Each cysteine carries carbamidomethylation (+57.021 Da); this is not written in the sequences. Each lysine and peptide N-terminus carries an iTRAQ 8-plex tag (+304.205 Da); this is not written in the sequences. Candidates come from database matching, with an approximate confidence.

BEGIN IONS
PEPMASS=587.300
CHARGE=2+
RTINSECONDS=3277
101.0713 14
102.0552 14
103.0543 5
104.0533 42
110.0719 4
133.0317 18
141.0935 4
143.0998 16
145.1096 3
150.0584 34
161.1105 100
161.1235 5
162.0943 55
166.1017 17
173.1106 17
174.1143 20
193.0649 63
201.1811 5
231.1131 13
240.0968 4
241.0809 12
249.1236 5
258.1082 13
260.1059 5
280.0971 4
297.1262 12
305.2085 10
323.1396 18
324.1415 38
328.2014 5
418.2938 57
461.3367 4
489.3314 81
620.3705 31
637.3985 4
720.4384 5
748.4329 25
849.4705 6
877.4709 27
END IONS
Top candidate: LAMQEFM
Probability correct: 99%
Modifications: only the fixed ones
Bond coverage: 6 of 6
Neutral mass: 1172.585 Da
Termini: one end was not made by the enzyme
Identified fragments: 150.0584 = y1, 297.1262 = y2, 418.2938 = b1, 489.3314 = b2, 620.3705 = b3, 748.4329 = b4, 877.4709 = b5, 461.3367 = a2, 720.4384 = a4, 849.4705 = a5, 101.0713 = imm(Q), 102.0552 = imm(E), 104.0533 = imm(M), 305.2085 = tag ion

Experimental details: Digestion protease: trypsin. Run on Q Exactive.